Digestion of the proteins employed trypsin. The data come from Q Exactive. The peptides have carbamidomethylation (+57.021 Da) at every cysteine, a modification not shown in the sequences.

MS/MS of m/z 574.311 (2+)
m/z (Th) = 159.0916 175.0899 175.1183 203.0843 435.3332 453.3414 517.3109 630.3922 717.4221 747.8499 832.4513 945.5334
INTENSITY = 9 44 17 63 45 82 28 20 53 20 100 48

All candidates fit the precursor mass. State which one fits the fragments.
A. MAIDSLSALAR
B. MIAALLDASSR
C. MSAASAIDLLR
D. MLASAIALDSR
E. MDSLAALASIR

A
In terms of matched b and y ions, the counts are 7 for A, 2 for B, 1 for C, 2 for D and 2 for E.

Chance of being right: 99%
Annotated peaks:
175.12 → y1
517.31 → y5
630.39 → y6
717.42 → y7
832.45 → y8
945.53 → y9
203.08 → b2
175.09 → a2